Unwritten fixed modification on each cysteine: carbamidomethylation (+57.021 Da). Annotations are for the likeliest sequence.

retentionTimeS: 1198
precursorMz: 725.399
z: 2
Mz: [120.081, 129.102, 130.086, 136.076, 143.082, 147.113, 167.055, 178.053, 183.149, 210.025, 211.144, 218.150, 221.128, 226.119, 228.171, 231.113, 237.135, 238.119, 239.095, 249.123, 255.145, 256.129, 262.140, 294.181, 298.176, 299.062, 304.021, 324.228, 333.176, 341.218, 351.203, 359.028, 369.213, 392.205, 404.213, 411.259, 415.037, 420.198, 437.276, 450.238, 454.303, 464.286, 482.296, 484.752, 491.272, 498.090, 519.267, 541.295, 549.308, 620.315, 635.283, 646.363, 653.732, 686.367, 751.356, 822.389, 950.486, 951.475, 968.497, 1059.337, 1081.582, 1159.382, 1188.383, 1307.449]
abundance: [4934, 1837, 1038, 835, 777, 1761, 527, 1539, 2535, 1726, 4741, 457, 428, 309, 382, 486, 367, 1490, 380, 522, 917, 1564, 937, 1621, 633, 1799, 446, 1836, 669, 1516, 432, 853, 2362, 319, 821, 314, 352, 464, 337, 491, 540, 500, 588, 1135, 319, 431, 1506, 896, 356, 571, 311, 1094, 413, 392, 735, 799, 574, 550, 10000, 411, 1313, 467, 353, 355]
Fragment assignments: y1 +K (147.113), y2 +A (218.150), y4 +TM (450.238), y5 +V (549.308), y6 +H (686.367), y9 +PAN (968.497), y9^2 (484.752), y10 +L (1081.582), y10^2 (541.295), y12^2 +PL (646.363), b3 +ASP (256.129), b4 +L (369.213), b5 +L (482.296), y1-H2O (129.102), y1-NH3 (130.086), y9-H2O (950.486), y9-NH3 (951.475), b3-H2O (238.119), b4-H2O (351.203), b5-H2O (464.286), a4 (341.218), a5 (454.303), internal SPL (298.176), internal PLL (324.228), internal SPLL (411.259), internal PANH (420.198), internal PANHV (519.267), internal PANHVT (620.315)
Proposed sequence: ASPLLPANHVTMAK - 0.99
Modifications: none
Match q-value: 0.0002
Order not shown by the fragments: A1-S2, P6-N8, T11-M12

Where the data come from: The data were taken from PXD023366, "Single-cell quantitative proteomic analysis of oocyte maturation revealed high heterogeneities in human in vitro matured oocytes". Sample organism: Homo sapiens. Sample details: material: oocyte (single cell); time: germinal vesicle stage; treatment: none (immature). The enzyme used for digestion was trypsin. Mass spectrometer: Q Exactive HF. Fragmentation method: HCD.